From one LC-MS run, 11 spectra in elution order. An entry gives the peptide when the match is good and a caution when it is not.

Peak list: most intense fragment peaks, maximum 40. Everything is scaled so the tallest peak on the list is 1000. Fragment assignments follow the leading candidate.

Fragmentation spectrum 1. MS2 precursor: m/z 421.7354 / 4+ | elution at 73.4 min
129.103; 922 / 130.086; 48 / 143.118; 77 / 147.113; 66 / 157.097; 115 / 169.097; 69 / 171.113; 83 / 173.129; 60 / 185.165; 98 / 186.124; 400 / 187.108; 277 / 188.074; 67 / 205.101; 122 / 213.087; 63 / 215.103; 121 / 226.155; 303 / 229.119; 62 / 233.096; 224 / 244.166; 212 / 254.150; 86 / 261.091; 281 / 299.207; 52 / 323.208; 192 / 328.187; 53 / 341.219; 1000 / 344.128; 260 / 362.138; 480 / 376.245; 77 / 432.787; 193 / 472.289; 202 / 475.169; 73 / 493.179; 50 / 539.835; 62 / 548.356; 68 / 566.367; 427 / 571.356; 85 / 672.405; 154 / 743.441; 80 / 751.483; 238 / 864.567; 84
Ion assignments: no assignments
Putative IDs: no reliable match
Measured neutral mass: 1682.912 Da

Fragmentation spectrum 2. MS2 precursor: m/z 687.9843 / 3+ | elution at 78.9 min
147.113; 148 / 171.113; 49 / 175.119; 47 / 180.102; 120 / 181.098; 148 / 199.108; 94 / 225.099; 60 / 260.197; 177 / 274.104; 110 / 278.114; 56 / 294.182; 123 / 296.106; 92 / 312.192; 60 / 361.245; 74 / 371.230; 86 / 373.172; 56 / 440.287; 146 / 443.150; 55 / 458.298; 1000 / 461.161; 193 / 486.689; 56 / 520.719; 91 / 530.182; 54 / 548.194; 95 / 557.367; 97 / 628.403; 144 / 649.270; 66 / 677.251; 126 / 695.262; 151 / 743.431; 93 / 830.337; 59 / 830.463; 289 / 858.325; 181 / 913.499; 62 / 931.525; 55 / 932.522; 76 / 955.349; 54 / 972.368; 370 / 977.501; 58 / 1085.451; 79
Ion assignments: y_1 at 147.113, y_2 at 260.197, int(SDA) at 274.104, a_2 at 296.106, int(SDAV) at 373.172, b_3-H2O at 443.150, b_3 at 461.161, b_7 2+ at 486.689, b_4-H2O at 530.182, b_4 at 548.194, b_5-H2O at 677.251, b_5 at 695.262, b_6 at 858.325, b_7-NH3 at 955.349, b_7 at 972.368, b_8 at 1085.451
Putative IDs:
1. C(+57.02)YHSFYNLMSDAVPDLK via the M+2 peak (confidence 99%)
Mods: carbamidomethylation on C1; Elemental formula: C92H134N22O28S2; Backbone bonds with an ion: 8 of 16; Measured neutral mass: 2060.931 Da (M+2 peak)

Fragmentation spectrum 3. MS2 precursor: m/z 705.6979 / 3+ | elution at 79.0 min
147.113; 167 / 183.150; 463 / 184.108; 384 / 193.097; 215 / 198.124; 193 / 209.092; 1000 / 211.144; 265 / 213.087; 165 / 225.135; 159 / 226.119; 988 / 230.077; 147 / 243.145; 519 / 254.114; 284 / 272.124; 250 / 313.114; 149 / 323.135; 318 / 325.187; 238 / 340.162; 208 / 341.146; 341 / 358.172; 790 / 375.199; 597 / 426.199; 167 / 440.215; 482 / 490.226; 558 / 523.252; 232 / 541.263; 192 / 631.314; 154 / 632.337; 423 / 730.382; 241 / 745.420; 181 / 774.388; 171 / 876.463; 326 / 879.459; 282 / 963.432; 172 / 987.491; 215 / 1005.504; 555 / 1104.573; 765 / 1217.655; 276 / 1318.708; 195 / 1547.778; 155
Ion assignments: y_1 at 147.113, b_2-H2O at 225.135, b_2-NH3 at 226.119, b_2 at 243.145, int(PLN) at 325.187, b_3-H2O at 340.162, b_3-NH3 at 341.146, b_3 at 358.172, int(DPLN) at 440.215, int(PLNDT) at 541.263, y_6-NH3 at 631.314, y_9-NH3 at 987.491
Putative IDs:
1. NKDPLNDTVIDQIKN(+0.98)GSNK via the M+1 peak (confidence 35%)
2. NKDPLNDTVIDQIKNGSN(+0.98)K via the M+1 peak (confidence 10%)
Measured neutral mass: 2114.072 Da (M+1 peak)

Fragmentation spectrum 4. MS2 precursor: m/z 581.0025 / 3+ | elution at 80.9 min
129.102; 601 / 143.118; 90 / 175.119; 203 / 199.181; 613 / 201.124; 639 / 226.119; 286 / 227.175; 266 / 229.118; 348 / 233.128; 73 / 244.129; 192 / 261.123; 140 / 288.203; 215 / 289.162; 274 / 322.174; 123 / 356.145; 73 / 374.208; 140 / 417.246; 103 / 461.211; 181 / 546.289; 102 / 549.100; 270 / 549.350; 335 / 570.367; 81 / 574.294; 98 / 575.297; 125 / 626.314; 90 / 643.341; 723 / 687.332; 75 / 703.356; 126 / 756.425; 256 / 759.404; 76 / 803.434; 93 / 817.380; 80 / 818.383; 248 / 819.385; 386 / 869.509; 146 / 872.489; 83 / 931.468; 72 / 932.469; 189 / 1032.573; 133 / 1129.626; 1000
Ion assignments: no assignments
Putative IDs: unidentified
Measured neutral mass: 1739.986 Da

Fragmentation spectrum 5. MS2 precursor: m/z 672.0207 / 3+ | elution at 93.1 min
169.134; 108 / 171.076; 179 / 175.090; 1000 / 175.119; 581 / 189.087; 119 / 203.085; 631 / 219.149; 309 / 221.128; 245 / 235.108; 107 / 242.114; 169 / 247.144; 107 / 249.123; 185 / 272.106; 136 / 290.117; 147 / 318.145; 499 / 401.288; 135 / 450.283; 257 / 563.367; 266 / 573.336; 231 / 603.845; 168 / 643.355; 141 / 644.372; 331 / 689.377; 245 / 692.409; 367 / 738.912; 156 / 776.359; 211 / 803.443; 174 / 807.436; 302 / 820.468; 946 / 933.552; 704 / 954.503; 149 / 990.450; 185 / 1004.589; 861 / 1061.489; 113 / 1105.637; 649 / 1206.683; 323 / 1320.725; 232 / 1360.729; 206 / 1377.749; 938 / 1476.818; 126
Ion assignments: no assignments
Putative IDs: no peptide assigned
Measured neutral mass: 2013.040 Da

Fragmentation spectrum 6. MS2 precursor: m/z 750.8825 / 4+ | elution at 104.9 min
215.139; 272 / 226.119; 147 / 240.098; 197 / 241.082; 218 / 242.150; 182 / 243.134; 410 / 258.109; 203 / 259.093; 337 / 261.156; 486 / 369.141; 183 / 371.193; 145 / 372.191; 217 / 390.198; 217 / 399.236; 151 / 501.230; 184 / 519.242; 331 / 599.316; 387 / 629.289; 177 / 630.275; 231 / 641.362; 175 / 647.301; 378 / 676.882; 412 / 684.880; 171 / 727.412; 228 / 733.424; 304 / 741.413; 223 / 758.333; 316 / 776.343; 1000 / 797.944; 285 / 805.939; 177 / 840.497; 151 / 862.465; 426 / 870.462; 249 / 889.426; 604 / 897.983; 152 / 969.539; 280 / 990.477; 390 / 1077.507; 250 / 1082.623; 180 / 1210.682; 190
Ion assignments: y_2 at 261.156, int(ELQ) at 371.193, y_3-H2O at 372.191, y_3 at 390.198, b_3 at 399.236, y_4-H2O at 501.230, y_4 at 519.242, y_5-H2O at 629.289, y_5-NH3 at 630.275, y_5 at 647.301, y_6-H2O at 758.333, y_6 at 776.343, y_7 at 889.426
Putative IDs:
1. RLEVEKEELQAALEEAEAALEQEENK via the M+2 peak (confidence 90%)
Mods: none; Elemental formula: C126H208N34O50; Backbone bonds with an ion: 7 of 25; Measured neutral mass: 2999.501 Da (M+2 peak)

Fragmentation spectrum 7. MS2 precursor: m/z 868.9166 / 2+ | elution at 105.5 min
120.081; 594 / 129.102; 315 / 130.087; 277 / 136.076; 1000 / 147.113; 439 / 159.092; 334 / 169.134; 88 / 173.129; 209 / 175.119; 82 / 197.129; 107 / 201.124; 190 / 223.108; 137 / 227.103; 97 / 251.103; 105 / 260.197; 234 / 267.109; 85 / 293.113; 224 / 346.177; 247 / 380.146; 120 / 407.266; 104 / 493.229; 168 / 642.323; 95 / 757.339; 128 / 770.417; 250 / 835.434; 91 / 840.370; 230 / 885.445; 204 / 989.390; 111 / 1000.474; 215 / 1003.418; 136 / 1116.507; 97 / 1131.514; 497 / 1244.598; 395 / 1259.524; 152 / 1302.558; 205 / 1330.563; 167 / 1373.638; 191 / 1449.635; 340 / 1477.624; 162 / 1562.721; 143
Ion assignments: imm(F) at 120.081, y_1-H2O at 129.102, y_1-NH3 at 130.087, imm(Y) at 136.076, y_1 at 147.113, a_2 at 173.129, b_2 at 201.124, int(SY-CO) at 223.108, int(SY) at 251.103, y_2 at 260.197, int(YE) at 293.113, b_3-H2O at 346.177, int(SYE) at 380.146, y_3 at 407.266, b_4 at 493.229, b_8 at 989.390, y_9 at 1000.474, y_10 at 1131.514, y_11 at 1244.598, b_11 at 1259.524, a_12 at 1302.558, b_12 at 1330.563, y_12 at 1373.638, a_13 at 1449.635, b_13 at 1477.624
Putative IDs:
1. LSYEIMDDAAQAFLK + a sodium ion in place of a proton (+21.982 Da) (site open) (confidence 90%)
Measured neutral mass: 1735.819 Da

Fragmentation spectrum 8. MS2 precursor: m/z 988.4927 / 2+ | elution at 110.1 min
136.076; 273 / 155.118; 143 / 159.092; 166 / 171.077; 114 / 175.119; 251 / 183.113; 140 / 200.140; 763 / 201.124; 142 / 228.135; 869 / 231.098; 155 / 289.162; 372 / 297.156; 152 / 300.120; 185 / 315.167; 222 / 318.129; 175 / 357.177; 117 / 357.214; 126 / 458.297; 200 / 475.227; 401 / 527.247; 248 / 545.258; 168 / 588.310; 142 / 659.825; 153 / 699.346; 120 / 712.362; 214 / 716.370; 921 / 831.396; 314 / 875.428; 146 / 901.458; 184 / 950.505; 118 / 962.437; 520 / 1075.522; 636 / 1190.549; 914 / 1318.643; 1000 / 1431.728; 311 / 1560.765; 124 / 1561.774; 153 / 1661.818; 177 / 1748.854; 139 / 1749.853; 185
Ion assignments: y_1 at 175.119, a_2 at 200.140, b_2 at 228.135, y_3 at 289.162, int(DQL) at 357.177, int(IKD) at 357.214, y_5 at 475.227, y_6 at 588.310, y_12 2+ at 659.825, y_7-NH3 at 699.346, y_7 at 716.370, y_8 at 831.396, y_9 at 962.437, y_10 at 1075.522, y_11 at 1190.549, y_12 at 1318.643, y_13 at 1431.728, y_14 at 1560.765, y_14 13C at 1561.774
Putative IDs:
1. NLADEIKDLMDQLGEGGR via the M+2 peak (confidence 50%)
2. NLADEIKDLMDQIGEGGR via the M+2 peak (confidence 45%)
Measured neutral mass: 1974.971 Da (M+2 peak)

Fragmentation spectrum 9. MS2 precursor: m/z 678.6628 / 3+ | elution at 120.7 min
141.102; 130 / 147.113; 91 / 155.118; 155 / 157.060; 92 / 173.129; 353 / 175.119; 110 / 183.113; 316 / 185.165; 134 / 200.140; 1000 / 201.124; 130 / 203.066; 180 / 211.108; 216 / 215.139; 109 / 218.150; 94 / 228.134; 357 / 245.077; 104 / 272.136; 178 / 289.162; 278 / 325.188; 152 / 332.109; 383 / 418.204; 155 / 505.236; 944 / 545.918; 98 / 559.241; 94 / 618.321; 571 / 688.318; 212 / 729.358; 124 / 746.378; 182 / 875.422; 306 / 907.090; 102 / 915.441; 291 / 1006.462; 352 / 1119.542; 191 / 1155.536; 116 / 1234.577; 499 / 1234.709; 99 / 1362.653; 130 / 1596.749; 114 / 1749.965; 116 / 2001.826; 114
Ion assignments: no assignments
Putative IDs: unassigned
Measured neutral mass: 2032.967 Da

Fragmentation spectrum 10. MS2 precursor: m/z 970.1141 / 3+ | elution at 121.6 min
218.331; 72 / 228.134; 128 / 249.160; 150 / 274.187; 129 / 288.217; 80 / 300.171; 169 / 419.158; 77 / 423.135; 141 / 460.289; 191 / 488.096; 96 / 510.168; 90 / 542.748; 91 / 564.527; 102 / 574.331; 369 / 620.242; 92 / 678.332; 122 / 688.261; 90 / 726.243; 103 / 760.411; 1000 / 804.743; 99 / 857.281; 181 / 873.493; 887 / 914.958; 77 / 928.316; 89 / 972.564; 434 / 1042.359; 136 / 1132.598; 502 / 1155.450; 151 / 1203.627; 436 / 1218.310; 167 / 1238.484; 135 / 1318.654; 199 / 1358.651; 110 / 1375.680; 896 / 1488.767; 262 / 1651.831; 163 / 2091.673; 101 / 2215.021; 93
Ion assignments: int(LN) at 228.134, y_2 at 274.187, int(LW) at 300.171, b_3 at 423.135, y_4 at 460.289, y_5 at 574.331, y_6 at 760.411, y_7 at 873.493, y_8 at 972.564, y_9 at 1132.598, y_10 at 1203.627, y_11 at 1318.654
Putative IDs:
1. FDC(+57.02)ADDMAGLTYLNDAC(+57.02)VLWNSVVR via the M+3 peak (confidence 90%)
Mods: carbamidomethylation on C3 and carbamidomethylation on C17; Elemental formula: C125H189N33O41S3; Backbone bonds with an ion: 10 of 24; Measured neutral mass: 2907.320 Da (M+3 peak)

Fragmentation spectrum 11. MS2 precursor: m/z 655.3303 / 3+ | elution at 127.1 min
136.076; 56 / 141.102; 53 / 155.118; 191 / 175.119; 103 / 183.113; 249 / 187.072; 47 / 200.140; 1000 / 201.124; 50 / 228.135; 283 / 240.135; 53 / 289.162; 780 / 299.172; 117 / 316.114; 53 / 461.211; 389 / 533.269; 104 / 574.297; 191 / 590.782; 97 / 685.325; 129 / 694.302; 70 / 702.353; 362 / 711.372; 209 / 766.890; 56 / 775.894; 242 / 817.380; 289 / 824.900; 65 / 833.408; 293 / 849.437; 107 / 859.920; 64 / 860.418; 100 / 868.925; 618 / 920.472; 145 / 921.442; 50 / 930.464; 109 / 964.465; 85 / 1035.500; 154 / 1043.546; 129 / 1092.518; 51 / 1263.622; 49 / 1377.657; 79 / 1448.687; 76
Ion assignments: y_1 at 175.119, int(AD) at 187.072, a_2 at 200.140, b_2 at 228.135, y_3 at 289.162, b_3 at 299.172, int(ADE) at 316.114, y_5 at 461.211, y_6 at 574.297, y_11 2+ at 590.782, y_7-NH3 at 685.325, y_7 at 702.353, y_13 2+ at 711.372, y_14-H2O 2+ at 766.890, y_14 2+ at 775.894, y_8 at 817.380, y_15-NH3 2+ at 824.900, y_15 2+ at 833.408, y_16-H2O 2+ at 859.920, y_16-NH3 2+ at 860.418, y_16 2+ at 868.925, y_9 at 930.464, y_10 at 1043.546
Putative IDs:
1. NLADEIKDLLDQLGDGGR with a sodium ion in place of a proton (+21.982 Da) (unlocalised) (confidence 90%)
Measured neutral mass: 1962.969 Da

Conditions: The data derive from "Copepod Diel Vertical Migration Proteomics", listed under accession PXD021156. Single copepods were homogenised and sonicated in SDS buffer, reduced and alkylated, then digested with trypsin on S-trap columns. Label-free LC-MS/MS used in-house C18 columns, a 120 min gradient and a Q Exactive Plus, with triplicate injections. Recorded for this sample: organism: Pleuromamma xiphias; material: whole body (single copepod); setting: open ocean, subtropical Atlantic, plankton tow. Digestion enzyme: trypsin. Note that fragmentation was by HCD.